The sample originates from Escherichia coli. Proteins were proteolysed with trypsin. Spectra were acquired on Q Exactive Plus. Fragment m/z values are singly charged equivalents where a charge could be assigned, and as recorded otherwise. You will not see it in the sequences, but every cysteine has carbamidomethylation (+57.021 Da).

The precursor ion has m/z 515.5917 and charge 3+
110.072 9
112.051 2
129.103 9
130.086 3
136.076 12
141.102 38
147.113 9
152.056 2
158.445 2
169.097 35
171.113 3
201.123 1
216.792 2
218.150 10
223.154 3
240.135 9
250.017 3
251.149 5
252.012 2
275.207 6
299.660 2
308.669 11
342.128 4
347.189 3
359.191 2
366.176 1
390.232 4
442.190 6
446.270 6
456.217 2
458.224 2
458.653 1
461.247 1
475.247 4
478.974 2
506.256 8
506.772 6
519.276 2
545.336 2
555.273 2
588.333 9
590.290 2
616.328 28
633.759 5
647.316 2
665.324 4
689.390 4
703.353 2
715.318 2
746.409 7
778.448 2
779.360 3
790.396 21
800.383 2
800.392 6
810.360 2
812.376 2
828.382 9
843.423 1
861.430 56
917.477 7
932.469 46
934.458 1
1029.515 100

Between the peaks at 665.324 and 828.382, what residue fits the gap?
It works out to 163.058, which fits tyrosine (Y) (residue mass 163.063).

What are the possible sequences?
EVHIEGYTPEDKK (99%)

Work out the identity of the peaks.
- y1, 147.113
- y2, 275.207
- y3, 390.232
- y4, 519.276
- y5, 616.328
- y5++, 308.669
- y6++, 359.191
- y10++, 590.290
- b3, 366.176
- b4++, 240.135
- b6, 665.324
- b7, 828.382
- y1-H2O, 129.103
- y1-NH3, 130.086
- y5-H2O++, 299.660
- b4-H2O, 461.247
- b6-H2O, 647.316
- b8-H2O++, 456.217
- a2, 201.123
- a7, 800.392
- int. PED, 342.128
- imm H, 110.072
- imm Y, 136.076

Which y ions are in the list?
y1, y2, y3, y4, y5, y6 and y10.

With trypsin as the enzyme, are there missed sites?
1 found, after K12.

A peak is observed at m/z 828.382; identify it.
For m/z 828.382, the assignment is b7: the first 7 residues (EVHIEGY), charge 1+.